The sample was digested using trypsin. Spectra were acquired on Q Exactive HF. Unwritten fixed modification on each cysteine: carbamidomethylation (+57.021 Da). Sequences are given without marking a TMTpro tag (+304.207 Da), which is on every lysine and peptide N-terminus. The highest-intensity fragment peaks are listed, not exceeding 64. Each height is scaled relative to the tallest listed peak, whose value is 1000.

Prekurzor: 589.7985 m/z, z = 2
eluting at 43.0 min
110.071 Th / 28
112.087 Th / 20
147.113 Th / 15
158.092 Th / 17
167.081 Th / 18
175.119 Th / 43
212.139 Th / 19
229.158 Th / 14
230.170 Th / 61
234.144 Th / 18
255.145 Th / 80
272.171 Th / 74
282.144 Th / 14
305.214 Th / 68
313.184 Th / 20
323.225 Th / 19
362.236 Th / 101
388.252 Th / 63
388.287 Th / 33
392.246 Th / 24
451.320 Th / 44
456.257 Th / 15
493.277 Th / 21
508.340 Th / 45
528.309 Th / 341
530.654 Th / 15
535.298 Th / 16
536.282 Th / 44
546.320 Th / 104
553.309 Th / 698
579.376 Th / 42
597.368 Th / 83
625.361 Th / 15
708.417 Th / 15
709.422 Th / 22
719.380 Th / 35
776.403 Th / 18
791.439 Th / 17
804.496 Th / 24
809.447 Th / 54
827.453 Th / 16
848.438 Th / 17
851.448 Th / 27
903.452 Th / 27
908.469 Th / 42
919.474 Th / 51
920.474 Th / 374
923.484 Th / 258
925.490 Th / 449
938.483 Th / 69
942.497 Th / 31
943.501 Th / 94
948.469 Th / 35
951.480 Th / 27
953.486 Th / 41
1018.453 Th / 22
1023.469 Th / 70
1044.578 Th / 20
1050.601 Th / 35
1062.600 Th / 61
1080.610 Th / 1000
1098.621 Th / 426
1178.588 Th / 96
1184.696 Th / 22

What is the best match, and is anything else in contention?
GPS[Phospho]PPSPR 99%

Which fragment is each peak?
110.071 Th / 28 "?"
112.087 Th / 20 "immonium R-NH3"
147.113 Th / 15 "?"
158.092 Th / 17 "y1-NH3"
167.081 Th / 18 "?"
175.119 Th / 43 "y1"
212.139 Th / 19 "?"
229.158 Th / 14 "?"
230.170 Th / 61 "?"
234.144 Th / 18 "?"
255.145 Th / 80 "y2-NH3"
272.171 Th / 74 "y2"
282.144 Th / 14 "internal-PPS"
305.214 Th / 68 "whole tag"
313.184 Th / 20 "?"
323.225 Th / 19 "?"
362.236 Th / 101 "b1"
388.252 Th / 63 "?"
388.287 Th / 33 "?"
392.246 Th / 24 "?"
451.320 Th / 44 "?"
456.257 Th / 15 "y4"
493.277 Th / 21 "?"
508.340 Th / 45 "?"
528.309 Th / 341 "b3-H3PO4"
530.654 Th / 15 "?"
535.298 Th / 16 "y5-H2O"
536.282 Th / 44 "y5-NH3"
546.320 Th / 104 "?"
553.309 Th / 698 "y5"
579.376 Th / 42 "?"
597.368 Th / 83 "?"
625.361 Th / 15 "b4-H3PO4"
708.417 Th / 15 "?"
709.422 Th / 22 "?"
719.380 Th / 35 "y7-H3PO4"
776.403 Th / 18 "?"
791.439 Th / 17 "?"
804.496 Th / 24 "?"
809.447 Th / 54 "b6-H3PO4"
827.453 Th / 16 "?"
848.438 Th / 17 "?"
851.448 Th / 27 "?"
903.452 Th / 27 "?"
908.469 Th / 42 "?"
919.474 Th / 51 "?"
920.474 Th / 374 "?"
923.484 Th / 258 "?"
925.490 Th / 449 "?"
938.483 Th / 69 "?"
942.497 Th / 31 "?"
943.501 Th / 94 "?"
948.469 Th / 35 "?"
951.480 Th / 27 "?"
953.486 Th / 41 "?"
1018.453 Th / 22 "?"
1023.469 Th / 70 "?"
1044.578 Th / 20 "?"
1050.601 Th / 35 "?"
1062.600 Th / 61 "?"
1080.610 Th / 1000 "?"
1098.621 Th / 426 "?"
1178.588 Th / 96 "parent"
1184.696 Th / 22 "?"

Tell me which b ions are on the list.
b1.